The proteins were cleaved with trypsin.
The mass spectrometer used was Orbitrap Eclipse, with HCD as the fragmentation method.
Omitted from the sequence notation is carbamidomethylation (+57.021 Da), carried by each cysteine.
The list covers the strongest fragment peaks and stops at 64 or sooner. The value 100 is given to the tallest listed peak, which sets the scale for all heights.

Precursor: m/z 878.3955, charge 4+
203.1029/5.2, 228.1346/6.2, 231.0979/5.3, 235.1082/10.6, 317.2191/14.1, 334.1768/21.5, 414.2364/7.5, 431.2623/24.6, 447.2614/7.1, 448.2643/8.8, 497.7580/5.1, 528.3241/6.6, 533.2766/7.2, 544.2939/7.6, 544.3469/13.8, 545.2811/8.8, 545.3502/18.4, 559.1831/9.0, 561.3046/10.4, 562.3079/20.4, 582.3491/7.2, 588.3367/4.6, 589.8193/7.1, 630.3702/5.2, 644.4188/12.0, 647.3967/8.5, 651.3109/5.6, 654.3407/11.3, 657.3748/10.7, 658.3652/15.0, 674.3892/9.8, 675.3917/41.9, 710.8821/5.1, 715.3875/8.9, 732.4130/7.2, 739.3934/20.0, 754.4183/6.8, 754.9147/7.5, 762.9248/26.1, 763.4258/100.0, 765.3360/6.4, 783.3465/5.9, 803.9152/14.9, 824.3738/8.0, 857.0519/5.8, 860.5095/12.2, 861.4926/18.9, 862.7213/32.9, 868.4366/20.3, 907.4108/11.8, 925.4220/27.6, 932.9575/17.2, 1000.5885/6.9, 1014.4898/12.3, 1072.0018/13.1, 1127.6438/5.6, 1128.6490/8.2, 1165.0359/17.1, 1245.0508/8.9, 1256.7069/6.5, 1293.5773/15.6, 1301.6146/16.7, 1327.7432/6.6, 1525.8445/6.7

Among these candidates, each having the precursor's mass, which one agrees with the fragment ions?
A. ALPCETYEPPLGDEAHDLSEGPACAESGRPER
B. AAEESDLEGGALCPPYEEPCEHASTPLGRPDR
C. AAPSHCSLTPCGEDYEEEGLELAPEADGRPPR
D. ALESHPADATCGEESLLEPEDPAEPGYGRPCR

The peptide is AAPSHCSLTPCGEDYEEEGLELAPEADGRPPR (C).

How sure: 0.99
Peak annotations:
m/z 582.35: y5
m/z 497.76: y9++
m/z 533.28: y10++
m/z 589.82: y11++
m/z 654.34: y12++
m/z 710.88: y13++
m/z 739.39: y14++
m/z 803.92: y15++
m/z 868.44: y16++
m/z 932.96: y17++
m/z 1014.49: y18++
m/z 1072.00: y19++
m/z 1165.04: y21++
m/z 1245.05: y22++
m/z 1293.58: y23++
m/z 862.72: y23+++
m/z 824.37: b8
m/z 925.42: b9
m/z 907.41: b9-H2O
m/z 559.18: int(PCGED)